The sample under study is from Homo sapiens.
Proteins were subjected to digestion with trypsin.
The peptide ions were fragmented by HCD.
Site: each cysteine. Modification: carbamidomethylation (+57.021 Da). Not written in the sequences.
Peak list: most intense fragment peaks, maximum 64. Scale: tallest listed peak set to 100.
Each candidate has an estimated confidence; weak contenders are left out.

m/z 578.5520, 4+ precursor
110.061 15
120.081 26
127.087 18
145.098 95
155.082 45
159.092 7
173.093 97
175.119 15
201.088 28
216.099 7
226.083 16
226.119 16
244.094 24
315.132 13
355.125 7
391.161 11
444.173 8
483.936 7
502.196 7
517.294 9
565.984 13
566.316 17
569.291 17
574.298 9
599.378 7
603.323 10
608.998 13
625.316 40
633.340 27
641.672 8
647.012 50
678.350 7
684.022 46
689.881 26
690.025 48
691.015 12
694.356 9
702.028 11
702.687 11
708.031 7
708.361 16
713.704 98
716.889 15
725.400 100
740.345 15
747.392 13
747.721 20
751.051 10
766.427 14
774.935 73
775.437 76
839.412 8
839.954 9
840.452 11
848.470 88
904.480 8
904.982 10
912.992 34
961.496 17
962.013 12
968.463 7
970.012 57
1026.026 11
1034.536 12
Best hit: TAAENEFVLLKKDVDAAYAN(+0.98)K
Estimated probability: 90%
Alternative assignments: nothing close
Mods: deamidation on N20
Elemental formula: C103H163N25O35
Precursor mass error: +2.0 ppm
From protein: Keratin, type II cytoskeletal 71 (KRT71, Q3SY84)
Taxon: Homo sapiens
Precursor neutral mass: 2310.179 Da
Stretches of unproven order: T1-A2, L9-A19, N20-K21
Matched peaks:
y13++ 725.400
y13+++ 483.936
y14++ 774.935
y15++ 848.470
y15+++ 565.984
y16++ 912.992
y16+++ 608.998
y17++ 970.012
y17+++ 647.012
y18++ 1034.536
y18+++ 690.025
y19+++ 713.704
b2 173.093
b19+++ 684.022
y13-NH3++ 716.889
y14-NH3++ 766.427
y15-NH3++ 839.954
y16-NH3++ 904.480
y17-NH3++ 961.496
y18-NH3++ 1026.026
b2-H2O 155.082
b3-H2O 226.119
a2 145.098
p-NH3++++ 574.298
internal AE 201.088
internal EN-CO 216.099
internal EN-H2O 226.083
internal EN 244.094
internal AEN 315.132
internal NEF 391.161
internal AENE 444.173
F immonium 120.081
y15+++ 13C 566.316
y14++ 13C 775.437
y15-NH3++ 13C 840.452
y16-NH3++ 13C 904.982